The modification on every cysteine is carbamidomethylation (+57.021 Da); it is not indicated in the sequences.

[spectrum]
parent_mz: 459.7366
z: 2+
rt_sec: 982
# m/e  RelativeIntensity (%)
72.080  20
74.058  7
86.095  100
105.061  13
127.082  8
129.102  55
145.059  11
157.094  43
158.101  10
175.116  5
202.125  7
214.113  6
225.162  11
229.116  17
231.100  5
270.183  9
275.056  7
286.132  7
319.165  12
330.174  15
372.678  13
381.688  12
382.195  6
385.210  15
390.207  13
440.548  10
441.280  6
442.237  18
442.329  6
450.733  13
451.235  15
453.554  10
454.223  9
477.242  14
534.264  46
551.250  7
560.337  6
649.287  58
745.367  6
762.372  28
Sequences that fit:
1. GVLDGSASGR, probability 0.99
Modified residues: none
Molecular formula: C36H63N13O15
Calculated monoisotopic mass: 917.4567 Da
Precursor error: +2.2 ppm
Source protein: Putative transcription factor PosF21 (L484_019401, W9SFG5)
Precursor neutral mass: 917.459 Da
Order not fixed by the main ion series: G1-V2, A7-G9
Peak labels:
V immonium: 72.080
L/I immonium: 86.095
a2: 129.102
y1: 175.116
b3: 270.183
y8-H2O 2+: 372.678
y8 2+: 381.688
b4: 385.210
y4: 390.207
b5: 442.237
precursor-H2O 2+: 450.733
y5: 477.242
y6: 534.264
y7: 649.287
y8: 762.372

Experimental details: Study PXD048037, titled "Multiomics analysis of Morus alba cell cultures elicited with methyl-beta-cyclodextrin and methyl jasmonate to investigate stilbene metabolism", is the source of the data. Organism of origin: Morus alba. Experimental condition: material: suspension culture cells; extract: total protein, phenol extraction, tryptic digest. For digestion, trypsin was used. For these measurements the instrument was 6550 iFunnel Q-TOF LC/MS and fragmentation was done by CID.